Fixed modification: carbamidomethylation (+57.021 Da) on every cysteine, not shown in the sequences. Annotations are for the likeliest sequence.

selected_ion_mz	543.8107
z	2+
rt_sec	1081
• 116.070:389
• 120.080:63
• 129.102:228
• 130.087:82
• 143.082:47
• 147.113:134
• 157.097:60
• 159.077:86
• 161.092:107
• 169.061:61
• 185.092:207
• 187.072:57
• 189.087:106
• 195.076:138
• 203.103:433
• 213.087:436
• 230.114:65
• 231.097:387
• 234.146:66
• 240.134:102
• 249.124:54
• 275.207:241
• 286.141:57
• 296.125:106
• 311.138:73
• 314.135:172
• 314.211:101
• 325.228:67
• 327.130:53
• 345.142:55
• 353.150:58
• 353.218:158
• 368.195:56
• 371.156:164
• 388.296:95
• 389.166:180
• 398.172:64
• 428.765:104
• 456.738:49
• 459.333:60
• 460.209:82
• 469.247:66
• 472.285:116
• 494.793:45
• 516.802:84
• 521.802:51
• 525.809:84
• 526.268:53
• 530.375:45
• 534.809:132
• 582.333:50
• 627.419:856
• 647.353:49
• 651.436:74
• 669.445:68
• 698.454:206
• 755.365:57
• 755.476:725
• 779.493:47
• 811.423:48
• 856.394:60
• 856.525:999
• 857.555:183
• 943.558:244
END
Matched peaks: y1 +K (147.11), y2 +K (275.21), y3 +I (388.30), y4 +A (459.33), y6 +PA (627.42), y6²⁺ (314.21), y7 +A (698.45), y8 +G (755.48), y9 +T (856.53), y9²⁺ (428.77), y10 +S (943.56), y10²⁺ (472.29), b2 +[+42.0106]-TS (231.10), b4 +TG (389.17), b5 +A (460.21), y1-H2O (129.10), y1-NH3 (130.09), b2-H2O (213.09), b3-H2O (314.14), b4-H2O (371.16), a1 (116.07), a2 (203.10), prec-H2O²⁺ (534.81), internal AA (143.08), internal TG (159.08), internal ST-CO (161.09), internal ST (189.09), internal TGA (230.11), internal APA (240.13), internal PAAI (353.22)
Putative peptide: [+42.0106]-TSTGAPAAIKK
Match confidence: very strong, 99%
Share of listed intensity explained: 75%; Cleavages seen: 9 of 10; From protein: Macrophage-capping protein (CAPG, P40121); Position in protein: 128-138; Organism: Homo sapiens

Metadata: Organism of origin: Homo sapiens. Cleaved with trypsin. For these spectra the fragmentation method was HCD.